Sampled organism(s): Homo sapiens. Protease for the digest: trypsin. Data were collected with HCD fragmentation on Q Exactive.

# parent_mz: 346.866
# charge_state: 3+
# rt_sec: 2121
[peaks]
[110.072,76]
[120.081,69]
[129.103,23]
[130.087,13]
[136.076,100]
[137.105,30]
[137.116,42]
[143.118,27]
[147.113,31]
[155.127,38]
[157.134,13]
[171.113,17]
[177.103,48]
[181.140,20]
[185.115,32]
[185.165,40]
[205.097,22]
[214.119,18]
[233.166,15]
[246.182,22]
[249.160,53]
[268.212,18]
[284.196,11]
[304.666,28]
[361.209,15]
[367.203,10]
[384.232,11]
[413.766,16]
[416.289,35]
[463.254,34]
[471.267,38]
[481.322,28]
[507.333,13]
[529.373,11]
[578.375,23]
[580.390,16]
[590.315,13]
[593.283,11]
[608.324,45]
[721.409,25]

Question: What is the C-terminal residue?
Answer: K = lysine.

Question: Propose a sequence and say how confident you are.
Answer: LGFLHSGTAK[Label:13C(6)15N(2)] (99%)

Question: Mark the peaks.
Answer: 155.13 -> y1, 384.23 -> y4, 471.27 -> y5, 608.32 -> y6, 304.67 -> y6++, 721.41 -> y7, 361.21 -> y7++, 463.25 -> y9++, 171.11 -> b2, 137.12 -> y1-H2O, 367.20 -> y4-NH3, 590.32 -> y6-H2O, 143.12 -> a2, 110.07 -> H immonium, 120.08 -> F immonium

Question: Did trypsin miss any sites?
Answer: No.

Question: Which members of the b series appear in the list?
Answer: b2.

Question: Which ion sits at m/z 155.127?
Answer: That peak, m/z 155.127, is y1: the last residue (K), charge 1+.